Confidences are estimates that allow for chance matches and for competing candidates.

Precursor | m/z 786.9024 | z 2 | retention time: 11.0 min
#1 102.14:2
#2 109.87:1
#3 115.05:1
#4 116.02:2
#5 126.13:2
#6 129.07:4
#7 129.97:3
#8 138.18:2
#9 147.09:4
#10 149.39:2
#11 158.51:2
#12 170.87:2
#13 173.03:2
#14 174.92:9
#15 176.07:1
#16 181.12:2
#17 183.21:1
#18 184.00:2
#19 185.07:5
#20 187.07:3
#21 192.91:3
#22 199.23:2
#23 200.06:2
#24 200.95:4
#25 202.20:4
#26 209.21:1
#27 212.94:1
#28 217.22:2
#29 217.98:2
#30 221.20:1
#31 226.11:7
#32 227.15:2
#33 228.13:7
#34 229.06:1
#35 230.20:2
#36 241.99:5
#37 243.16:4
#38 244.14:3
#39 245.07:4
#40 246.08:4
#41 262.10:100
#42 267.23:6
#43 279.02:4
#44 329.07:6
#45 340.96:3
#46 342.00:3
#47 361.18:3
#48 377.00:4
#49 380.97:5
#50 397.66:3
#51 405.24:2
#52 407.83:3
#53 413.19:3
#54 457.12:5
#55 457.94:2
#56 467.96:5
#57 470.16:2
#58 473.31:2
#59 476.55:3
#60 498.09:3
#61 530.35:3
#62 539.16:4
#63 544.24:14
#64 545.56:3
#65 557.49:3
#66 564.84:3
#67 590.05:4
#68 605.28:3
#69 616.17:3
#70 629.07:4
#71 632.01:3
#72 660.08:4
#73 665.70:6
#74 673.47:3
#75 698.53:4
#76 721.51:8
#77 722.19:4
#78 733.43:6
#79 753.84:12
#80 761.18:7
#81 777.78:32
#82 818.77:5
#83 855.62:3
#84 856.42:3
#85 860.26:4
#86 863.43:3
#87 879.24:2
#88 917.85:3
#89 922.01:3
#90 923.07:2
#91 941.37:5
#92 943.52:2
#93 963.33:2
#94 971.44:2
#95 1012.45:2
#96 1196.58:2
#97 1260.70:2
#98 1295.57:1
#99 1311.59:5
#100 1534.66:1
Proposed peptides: {"ENLEARVEAALDSR": "99%"}
Modifications: none | Calculated mass: 1571.7903 Da | Mass error: -0.1 ppm | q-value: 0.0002 | Residues the ladder does not order: E1-R6, A9-L11
Peaks accounted for:
ion	m/z
y1+	174.92
y2+	262.10
y3+	377.00
y7+	761.18
y8+	860.26
b8+	941.37
y2-NH3+	245.07
b2-H2O+	226.11
b4-H2O+	467.96
b5-H2O+	539.16
a3+	329.07
y10++ or y5-NH3+	544.24
precursor-H2O++	777.78

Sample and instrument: Cell line lysates digested to peptides, analysed on an Orbitrap Fusion Lumos; includes stable isotope labelled and PRM assays; these runs are reprocessed search results. Enzymatic digestion was performed using trypsin. Instrument used: Orbitrap Fusion Lumos. MS2 resolution: low (0.5 m/z tolerance).